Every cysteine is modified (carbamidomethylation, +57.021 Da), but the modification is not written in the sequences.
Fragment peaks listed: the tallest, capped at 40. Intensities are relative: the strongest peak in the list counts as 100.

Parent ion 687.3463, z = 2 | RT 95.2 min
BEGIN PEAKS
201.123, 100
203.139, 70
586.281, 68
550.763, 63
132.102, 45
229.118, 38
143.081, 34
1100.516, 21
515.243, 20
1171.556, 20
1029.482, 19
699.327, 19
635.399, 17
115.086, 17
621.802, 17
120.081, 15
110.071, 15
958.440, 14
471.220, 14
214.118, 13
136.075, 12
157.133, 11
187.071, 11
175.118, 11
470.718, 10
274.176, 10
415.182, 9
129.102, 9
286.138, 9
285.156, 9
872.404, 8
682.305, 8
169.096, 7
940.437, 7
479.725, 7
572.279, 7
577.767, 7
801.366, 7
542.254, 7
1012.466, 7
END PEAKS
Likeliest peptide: DIGEGNLSTAAAAAL
Estimated probability: 0.99
Modifications: none
Molecular formula: C57H96N16O23
Calculated mass: 1372.6834 Da
Error: -3.9 ppm
Bond coverage: 9 of 14
Order taken from the database: D1-I2, G5-L7, S8-A10
Peak labels: 115.09 -> int. AA-CO | 132.10 -> y(1) | 143.08 -> int. AA | 187.07 -> int. GE | 201.12 -> a(2) | 203.14 -> y(2) | 214.12 -> int. AAA | 229.12 -> b(2) | 274.18 -> y(3) | 285.16 -> int. GNL | 286.14 -> b(3) | 415.18 -> b(4) | 682.31 -> b(7)-NH3 | 699.33 -> b(7) | 940.44 -> b(10)-H2O | 958.44 -> b(10) | 1012.47 -> b(11)-NH3 | 1029.48 -> b(11) | 1100.52 -> b(12) | 1171.56 -> b(13)

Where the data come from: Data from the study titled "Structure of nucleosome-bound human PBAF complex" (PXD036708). The biological source of the sample is Homo sapiens. The enzyme used for digestion was trypsin. Fragment spectra were generated by HCD and measured on Q Exactive.